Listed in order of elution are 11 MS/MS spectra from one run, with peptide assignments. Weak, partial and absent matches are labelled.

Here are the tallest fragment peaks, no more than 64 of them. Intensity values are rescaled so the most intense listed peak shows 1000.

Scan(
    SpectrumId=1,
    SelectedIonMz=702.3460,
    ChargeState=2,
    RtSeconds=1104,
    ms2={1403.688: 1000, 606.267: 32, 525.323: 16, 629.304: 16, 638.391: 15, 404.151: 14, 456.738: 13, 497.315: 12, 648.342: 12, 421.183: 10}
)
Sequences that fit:
1. GRPTLIC[+57.0215]GGAGC[+57.0215]GK - 0.90
Mass error: -2.5 ppm; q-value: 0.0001; Source protein: non-specific serine/threonine protein kinase (SAMN05444388_11859, A0A1M5VMB7); Protein's organism: Flavobacterium johnsoniae; Observed mass: 1402.677 Da
Peak annotations: y(4) = 421.183, b(9)(2+) = 456.738, a(5) = 497.315, b(5) = 525.323, y(7) = 606.267, b(13)(2+) = 629.304, b(6) = 638.391, parent = 1403.688

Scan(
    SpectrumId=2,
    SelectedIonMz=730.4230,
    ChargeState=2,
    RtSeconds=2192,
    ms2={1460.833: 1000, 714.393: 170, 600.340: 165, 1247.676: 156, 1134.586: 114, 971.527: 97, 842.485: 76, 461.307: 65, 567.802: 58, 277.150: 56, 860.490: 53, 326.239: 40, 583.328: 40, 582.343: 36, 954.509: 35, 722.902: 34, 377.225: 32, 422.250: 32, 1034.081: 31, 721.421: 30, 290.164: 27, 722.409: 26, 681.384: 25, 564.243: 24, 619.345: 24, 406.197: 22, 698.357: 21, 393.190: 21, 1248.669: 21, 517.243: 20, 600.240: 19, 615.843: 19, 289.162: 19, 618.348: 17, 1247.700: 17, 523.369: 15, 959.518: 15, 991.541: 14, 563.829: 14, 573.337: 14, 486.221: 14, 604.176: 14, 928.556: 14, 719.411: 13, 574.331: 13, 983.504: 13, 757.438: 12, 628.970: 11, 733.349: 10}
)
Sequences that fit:
1. VIIYEKNPTIGGR - 0.99
Mass error: +8.2 ppm; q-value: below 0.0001; Source protein: Phytoene desaturase (SAMN05444388_10339, A0A1M5KE73); Protein's organism: Flavobacterium johnsoniae; Observed mass: 1458.831 Da
Peak annotations: y(3) = 289.162, b(3) = 326.239, int IYE = 406.197, y(10)(2+) = 567.802, y(6)-H2O = 582.343, y(6)-NH3 = 583.328, y(6) = 600.340, b(5) = 618.348, y(7) = 714.393, parent-H2O(2+) = 721.421, y(8) = 842.485, b(7) = 860.490, y(9)-NH3 = 954.509, y(9) = 971.527, y(10) = 1134.586, y(11) = 1247.676, y(11) 13C = 1248.669

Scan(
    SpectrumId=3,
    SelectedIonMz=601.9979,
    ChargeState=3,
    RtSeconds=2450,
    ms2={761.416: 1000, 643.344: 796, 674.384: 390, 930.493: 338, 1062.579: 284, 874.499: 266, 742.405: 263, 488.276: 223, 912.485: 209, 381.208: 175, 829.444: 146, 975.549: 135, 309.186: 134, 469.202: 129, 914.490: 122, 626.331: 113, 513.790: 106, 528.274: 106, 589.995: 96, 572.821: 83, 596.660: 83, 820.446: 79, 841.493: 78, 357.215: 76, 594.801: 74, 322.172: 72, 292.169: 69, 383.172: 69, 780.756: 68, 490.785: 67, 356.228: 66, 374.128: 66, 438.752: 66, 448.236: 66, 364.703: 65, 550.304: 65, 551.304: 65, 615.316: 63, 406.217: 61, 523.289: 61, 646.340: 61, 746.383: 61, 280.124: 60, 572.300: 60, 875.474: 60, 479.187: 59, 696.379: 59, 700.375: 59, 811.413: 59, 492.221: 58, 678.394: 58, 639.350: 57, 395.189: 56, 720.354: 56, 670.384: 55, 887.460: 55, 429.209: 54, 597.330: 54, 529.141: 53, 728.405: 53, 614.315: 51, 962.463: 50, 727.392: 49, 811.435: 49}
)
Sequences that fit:
1. KGDLTGAVSTISGNDLKK - 0.90
Mass error: -1.1 ppm; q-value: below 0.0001; Source protein: TonB-linked outer membrane protein, SusC/RagA family (SAMN05444388_103166, A0A1M5KPX7); Protein's organism: Flavobacterium johnsoniae; Observed mass: 1802.972 Da
Peak annotations: y(5)(2+) = 309.186, b(7)(2+) = 322.172, int DLK = 357.215, int SGND = 374.128, y(7)(2+) = 381.208, b(9)-H2O(2+) = 406.217, y(9)(2+) = 488.276, y(10)-NH3(2+) = 523.289, b(6) = 572.300, y(11)-NH3(2+) = 572.821, b(7) = 643.344, y(6) = 674.384, b(8) = 742.405, y(7) = 761.416, b(9)-H2O = 811.435, b(17)-H2O(2+) = 820.446, b(9) = 829.444, y(8) = 874.499, b(10)-H2O = 912.485, b(10) = 930.493, y(9) = 975.549, y(10) = 1062.579

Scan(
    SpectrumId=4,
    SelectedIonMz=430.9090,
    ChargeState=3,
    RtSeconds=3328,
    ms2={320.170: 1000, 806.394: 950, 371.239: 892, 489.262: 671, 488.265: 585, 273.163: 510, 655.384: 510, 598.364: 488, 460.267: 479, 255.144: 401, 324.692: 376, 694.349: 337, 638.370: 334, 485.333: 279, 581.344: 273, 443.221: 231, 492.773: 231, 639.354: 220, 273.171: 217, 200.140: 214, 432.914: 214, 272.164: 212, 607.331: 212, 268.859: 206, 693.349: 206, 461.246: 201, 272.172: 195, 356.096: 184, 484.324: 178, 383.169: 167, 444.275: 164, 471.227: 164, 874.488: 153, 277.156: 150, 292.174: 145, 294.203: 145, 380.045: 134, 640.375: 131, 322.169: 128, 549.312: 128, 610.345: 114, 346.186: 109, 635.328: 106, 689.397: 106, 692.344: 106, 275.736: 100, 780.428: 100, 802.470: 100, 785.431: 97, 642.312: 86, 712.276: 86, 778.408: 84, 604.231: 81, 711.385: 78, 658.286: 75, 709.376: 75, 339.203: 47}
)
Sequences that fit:
1. RYPAFGNLVPR isolated at M+1 - 0.90
Observed mass: 1289.705 Da (M+1 peak)
Peak annotations: y(2)-NH3 = 255.144, y(2) = 272.172, a(2) = 292.174, b(2) = 320.170, y(3) = 371.239, a(4) = 460.267, b(4)-NH3 = 471.227, y(4) = 484.324, b(4) = 488.265, y(5)-NH3 = 581.344, y(5) = 598.364, a(5) = 607.331, b(5) = 635.328, y(6)-NH3 = 638.370, y(6) = 655.384, b(6) = 692.344, b(6) 13C = 693.349, y(7)-NH3 = 785.431, y(7) = 802.470, b(7) = 806.394

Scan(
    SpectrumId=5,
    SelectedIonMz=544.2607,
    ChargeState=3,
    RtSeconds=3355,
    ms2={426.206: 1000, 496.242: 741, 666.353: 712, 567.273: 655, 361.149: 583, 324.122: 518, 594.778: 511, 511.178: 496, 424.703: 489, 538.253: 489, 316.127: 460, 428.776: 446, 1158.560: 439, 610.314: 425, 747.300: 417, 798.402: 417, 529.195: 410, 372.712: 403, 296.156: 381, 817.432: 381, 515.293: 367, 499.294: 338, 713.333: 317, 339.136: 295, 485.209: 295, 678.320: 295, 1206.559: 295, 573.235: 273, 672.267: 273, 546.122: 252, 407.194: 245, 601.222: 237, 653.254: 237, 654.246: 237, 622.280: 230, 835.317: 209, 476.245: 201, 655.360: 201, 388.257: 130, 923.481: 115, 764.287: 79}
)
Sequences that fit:
1. NETEAYSGLVAAYDK - 0.90
Mass error: +4.9 ppm; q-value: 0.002; Source protein: Starch-binding associating with outer membrane (SAMN05444388_101373, A0A1M5GES7); Protein's organism: Flavobacterium johnsoniae; Observed mass: 1629.760 Da
Peak annotations: y(3)-H2O = 407.194, y(4) = 496.242, parent-H2O(3+) = 538.253, y(5) = 567.273, y(6) = 666.353, b(8)-NH3 = 835.317, y(9) = 923.481, b(12) = 1206.559

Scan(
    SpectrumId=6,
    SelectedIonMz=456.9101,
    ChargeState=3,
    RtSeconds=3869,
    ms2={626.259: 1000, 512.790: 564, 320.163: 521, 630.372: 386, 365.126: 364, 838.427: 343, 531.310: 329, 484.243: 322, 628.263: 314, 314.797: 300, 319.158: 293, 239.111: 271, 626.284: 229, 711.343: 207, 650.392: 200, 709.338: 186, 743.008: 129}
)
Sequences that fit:
1. HEMLDIVIVDGK - 0.45
2. HEMLDLVVIDGK - 0.20
The fragments do not clearly separate these candidates.
Observed mass: 1367.708 Da
Peak annotations (first sequence): a(2) = 239.111, y(3) = 319.158, y(5) = 531.310, b(5) = 626.259, y(6) = 630.372, b(7) = 838.427

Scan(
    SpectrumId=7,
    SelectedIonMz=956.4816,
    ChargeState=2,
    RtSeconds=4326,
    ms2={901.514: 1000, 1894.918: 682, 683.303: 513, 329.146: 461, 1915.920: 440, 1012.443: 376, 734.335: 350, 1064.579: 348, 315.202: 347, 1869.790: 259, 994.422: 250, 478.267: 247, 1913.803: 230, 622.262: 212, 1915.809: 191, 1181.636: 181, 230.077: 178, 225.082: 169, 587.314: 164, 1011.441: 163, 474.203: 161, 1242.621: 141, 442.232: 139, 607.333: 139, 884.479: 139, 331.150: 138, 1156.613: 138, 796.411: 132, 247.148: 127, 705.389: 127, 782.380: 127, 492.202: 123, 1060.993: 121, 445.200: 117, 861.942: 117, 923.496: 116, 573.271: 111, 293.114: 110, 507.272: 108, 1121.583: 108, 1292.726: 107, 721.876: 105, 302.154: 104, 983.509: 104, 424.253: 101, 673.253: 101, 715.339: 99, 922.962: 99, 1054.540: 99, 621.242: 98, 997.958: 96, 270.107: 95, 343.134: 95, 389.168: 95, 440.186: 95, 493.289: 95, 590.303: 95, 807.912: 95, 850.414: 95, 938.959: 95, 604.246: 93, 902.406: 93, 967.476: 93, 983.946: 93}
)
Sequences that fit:
1. NDVYELNYPVLNYPAK - 0.99
Mass error: +3.8 ppm; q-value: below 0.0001; Source protein: DUF2797 domain-containing protein (SAMN05444388_101198, A0A1M6RII5); Protein's organism: Flavobacterium johnsoniae; Observed mass: 1910.949 Da
Peak annotations: b(2) = 230.077, y(3) = 315.202, b(3) = 329.146, int PVLN = 424.253, b(4)-H2O = 474.203, y(4) = 478.267, b(4) = 492.202, int PVLNY = 587.314, b(5) = 621.242, y(6) = 705.389, b(6) = 734.335, y(8)-NH3 = 884.479, y(8) = 901.514, b(8)-NH3 = 994.422, b(8) = 1011.441, y(9) = 1064.579

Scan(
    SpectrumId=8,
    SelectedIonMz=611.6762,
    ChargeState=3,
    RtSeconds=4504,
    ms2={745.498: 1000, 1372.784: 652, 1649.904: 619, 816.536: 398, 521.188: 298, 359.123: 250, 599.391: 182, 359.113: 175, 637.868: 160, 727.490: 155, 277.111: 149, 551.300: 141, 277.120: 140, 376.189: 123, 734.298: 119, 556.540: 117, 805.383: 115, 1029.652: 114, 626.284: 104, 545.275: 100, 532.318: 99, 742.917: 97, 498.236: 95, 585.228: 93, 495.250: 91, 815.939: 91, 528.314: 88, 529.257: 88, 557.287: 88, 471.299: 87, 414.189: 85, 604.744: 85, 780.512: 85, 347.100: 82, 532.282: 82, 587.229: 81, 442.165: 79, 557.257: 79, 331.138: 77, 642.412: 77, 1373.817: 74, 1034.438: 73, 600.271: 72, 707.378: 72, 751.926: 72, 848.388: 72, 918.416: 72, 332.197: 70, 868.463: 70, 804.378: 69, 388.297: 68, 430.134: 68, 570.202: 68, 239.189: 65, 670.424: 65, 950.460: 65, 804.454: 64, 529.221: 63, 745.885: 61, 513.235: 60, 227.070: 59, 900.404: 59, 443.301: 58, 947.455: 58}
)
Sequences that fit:
1. AIFEVDENVAPFILKK - 0.90
Mass error: -0.9 ppm; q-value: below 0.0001; Source protein: Chaperone protein ClpB (clpB, A0A1J7CHJ3); Protein's organism: Flavobacterium johnsoniae; Observed mass: 1832.007 Da
Peak annotations: b(3) = 332.197, int DEN = 359.123, int FEV = 376.189, int PFIL = 471.299, int PFILK = 599.391, y(6) = 745.498, b(7) = 804.378, y(14)-H2O(2+) = 815.939, y(7) = 816.536, b(8)-H2O = 900.404, b(8) = 918.416, y(9) = 1029.652, y(12) = 1372.784

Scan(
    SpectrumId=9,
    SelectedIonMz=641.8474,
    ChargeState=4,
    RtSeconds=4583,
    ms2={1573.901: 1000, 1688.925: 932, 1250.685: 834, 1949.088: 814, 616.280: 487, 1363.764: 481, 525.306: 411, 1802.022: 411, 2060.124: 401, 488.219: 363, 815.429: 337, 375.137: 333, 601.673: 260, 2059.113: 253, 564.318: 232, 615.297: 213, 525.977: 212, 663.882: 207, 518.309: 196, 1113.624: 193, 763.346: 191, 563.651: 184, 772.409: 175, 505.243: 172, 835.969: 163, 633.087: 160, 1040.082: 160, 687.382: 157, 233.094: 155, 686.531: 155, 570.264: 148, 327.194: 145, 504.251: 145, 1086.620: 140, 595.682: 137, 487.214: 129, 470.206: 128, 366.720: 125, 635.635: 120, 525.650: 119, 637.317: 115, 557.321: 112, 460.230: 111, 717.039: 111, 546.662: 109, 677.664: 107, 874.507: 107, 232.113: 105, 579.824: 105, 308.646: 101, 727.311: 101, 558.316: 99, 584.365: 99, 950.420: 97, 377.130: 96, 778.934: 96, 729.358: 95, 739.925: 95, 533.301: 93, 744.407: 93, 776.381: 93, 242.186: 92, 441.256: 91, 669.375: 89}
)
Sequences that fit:
1. MENLQFIDPLLHGIKPIENNTK - 0.90
Mass error: +5.3 ppm; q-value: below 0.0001; Source protein: PrgI family protein (SAMN05444388_11241, A0A1M5TU18); Protein's organism: Flavobacterium johnsoniae; Observed mass: 2563.360 Da
Peak annotations: a(2) = 233.094, int IK = 242.186, b(3) = 375.137, b(4)-H2O = 470.206, b(4) = 488.219, int PLLHG = 518.309, y(14)(3+) = 525.306, y(10)(2+) = 557.321, y(15)(3+) = 563.651, b(5) = 616.280, b(6) = 763.346, y(14)-NH3(2+) = 778.934, y(7) = 815.429, y(15)-H2O(2+) = 835.969, y(19)-H2O(2+) = 1086.620, y(10) = 1113.624, y(11) = 1250.685, y(12) = 1363.764, y(14) = 1573.901, y(15) = 1688.925, y(16) = 1802.022, y(17) = 1949.088, y(18)-H2O = 2059.113, y(18)-NH3 = 2060.124

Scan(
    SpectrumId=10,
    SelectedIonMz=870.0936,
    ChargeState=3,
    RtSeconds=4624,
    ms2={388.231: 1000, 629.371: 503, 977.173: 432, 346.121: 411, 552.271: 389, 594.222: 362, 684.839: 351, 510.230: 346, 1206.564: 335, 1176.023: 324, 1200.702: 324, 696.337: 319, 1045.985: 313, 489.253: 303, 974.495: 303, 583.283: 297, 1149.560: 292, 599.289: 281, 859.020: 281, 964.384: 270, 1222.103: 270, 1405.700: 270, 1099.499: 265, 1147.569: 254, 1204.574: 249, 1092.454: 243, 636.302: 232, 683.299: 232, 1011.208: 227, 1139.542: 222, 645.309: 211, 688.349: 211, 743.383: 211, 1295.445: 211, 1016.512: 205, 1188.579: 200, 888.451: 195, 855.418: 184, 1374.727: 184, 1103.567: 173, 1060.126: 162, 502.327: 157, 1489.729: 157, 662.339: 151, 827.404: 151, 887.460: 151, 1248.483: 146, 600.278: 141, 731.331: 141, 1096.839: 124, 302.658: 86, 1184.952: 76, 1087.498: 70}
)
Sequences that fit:
1. ANTNFLNLQTTWTESEEQIAAAR - 0.90
Mass error: +0.9 ppm; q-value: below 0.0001; Source protein: LemA protein (SAMN05444388_106140, A0A1M5Q0B3); Protein's organism: Flavobacterium johnsoniae; Observed mass: 2607.259 Da
Peak annotations: y(4) = 388.231, y(10)(2+) = 552.271, y(6) = 629.371, y(8) = 887.460, b(8) = 888.451, y(9) = 974.495, b(9) = 1016.512, y(11) = 1204.574

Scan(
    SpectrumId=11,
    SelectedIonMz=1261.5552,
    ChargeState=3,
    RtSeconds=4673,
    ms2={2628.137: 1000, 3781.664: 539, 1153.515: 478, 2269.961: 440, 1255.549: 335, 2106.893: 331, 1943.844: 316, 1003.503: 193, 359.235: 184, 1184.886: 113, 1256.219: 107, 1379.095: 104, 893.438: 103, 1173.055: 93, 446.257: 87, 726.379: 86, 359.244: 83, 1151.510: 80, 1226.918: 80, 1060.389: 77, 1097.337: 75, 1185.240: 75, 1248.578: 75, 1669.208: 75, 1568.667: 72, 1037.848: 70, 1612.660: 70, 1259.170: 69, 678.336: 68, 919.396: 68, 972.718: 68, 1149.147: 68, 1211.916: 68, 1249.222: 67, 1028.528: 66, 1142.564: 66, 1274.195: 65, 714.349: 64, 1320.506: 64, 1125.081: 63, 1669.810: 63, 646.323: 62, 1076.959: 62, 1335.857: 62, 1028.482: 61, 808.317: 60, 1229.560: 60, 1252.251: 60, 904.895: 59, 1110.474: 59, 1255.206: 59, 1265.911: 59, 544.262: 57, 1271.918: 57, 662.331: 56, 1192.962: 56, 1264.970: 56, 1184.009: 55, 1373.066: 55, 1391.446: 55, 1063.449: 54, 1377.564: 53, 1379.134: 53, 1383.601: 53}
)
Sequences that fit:
1. VM[+15.9949]TINSSYDQPFNYYGGSGTDDTSYGGYFGYALR - 0.60
Observed mass: 3781.644 Da
Peak annotations: y(3) = 359.244, b(6) = 662.331, y(6) = 726.379, y(9) = 1003.503, y(22)-NH3(2+) = 1184.009, parent-H2O(3+) = 1255.549, y(19) = 1943.844, y(20) = 2106.893, y(21) = 2269.961, y(24) = 2628.137

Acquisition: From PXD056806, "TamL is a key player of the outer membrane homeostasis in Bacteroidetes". The biological source of the sample is Flavobacterium johnsoniae. Recorded for this sample: medium: CYE medium. Digestion was done with trypsin. The experiment used timsTOF Pro as its mass spectrometer.